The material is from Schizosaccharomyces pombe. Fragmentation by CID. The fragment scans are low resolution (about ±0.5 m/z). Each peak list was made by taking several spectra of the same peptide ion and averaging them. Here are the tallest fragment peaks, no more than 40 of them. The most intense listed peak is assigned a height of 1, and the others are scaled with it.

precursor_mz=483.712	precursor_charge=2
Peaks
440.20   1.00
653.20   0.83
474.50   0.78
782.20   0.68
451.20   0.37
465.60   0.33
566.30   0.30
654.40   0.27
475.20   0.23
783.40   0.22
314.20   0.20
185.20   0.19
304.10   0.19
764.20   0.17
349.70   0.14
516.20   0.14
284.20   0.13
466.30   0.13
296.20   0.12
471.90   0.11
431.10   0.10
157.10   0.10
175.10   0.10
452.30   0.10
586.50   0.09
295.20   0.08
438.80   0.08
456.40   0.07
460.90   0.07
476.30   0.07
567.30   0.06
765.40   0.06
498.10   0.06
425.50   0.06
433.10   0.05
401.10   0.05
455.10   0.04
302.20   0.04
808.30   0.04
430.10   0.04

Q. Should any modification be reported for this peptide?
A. No modification to report.

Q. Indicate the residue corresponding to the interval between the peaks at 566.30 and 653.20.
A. The gap comes to 86.90. The residue that fits is serine (S), residue mass 87.03.

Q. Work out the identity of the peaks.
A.
- 175.10: y1+ +R
- 304.10: y2+ +E
- 451.20: y3+ +F
- 566.30: y4+ +D
- 653.20: y5+ +S
- 782.20: y6+ +E
- 440.20: y7++ +P
- 185.20: b2+ +SP
- 314.20: b3+ +E
- 401.10: b4+ +S
- 516.20: b5+ +D
- 433.10: y3-H2O+
- 296.20: b3-H2O+
- 498.10: b5-H2O+
- 157.10: a2+ or y1-H2O+
- 764.20: a7+ or y6-H2O+
- 474.50: p-H2O++
- 452.30: y3+ isotope
- 567.30: y4+ isotope

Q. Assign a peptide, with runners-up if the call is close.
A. SPESDFER
Confidence: almost certain

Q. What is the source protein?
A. ATP-dependent helicase fft3 (fft3, O42861), residues 585 to 592.

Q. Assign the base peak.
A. For m/z 440.20, the assignment is y7++: the last 7 residues (PESDFER), charge 2+.

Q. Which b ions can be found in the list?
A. b2, b3, b4 and b5.

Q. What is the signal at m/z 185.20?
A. The signal at m/z 185.20 is annotated b2+: the first 2 residues (SP), charge 1+.